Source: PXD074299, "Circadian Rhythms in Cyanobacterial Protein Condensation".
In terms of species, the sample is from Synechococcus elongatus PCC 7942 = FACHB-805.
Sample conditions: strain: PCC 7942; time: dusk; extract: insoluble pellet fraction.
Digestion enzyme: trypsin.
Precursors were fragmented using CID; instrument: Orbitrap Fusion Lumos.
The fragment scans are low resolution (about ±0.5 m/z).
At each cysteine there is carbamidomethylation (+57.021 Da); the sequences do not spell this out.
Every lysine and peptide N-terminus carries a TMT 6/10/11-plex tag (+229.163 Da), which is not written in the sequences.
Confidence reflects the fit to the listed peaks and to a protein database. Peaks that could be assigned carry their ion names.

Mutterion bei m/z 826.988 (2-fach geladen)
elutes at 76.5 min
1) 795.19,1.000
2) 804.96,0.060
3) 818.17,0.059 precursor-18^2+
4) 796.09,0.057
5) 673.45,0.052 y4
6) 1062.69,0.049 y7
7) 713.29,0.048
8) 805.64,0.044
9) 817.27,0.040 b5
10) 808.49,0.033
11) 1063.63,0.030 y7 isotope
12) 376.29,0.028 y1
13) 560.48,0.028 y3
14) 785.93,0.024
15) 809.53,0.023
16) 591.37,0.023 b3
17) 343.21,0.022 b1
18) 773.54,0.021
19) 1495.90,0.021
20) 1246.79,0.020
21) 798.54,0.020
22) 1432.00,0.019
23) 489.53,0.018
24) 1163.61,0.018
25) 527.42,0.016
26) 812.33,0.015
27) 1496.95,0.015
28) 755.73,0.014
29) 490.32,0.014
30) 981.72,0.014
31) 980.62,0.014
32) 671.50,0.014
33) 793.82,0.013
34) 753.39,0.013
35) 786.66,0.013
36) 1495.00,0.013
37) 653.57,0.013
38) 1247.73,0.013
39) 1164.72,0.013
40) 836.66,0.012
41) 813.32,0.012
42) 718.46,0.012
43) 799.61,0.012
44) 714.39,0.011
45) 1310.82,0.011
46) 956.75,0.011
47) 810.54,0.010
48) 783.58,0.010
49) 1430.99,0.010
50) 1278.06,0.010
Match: LM[+15.9949]TPEYIALK - secure
PTMs: oxidation on M2
Intensity explained: 16%
Bonds covered: 6 of 9
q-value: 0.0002
Protein match: Magnesium transporter MgtE (Synpcc7942_1269, Q31NS0)
Protein positions: 151-160
Organism: Synechococcus elongatus
Observed mass: 1651.961 Da
Residues the ladder does not order: M2-T3, P4-E5, A8-L9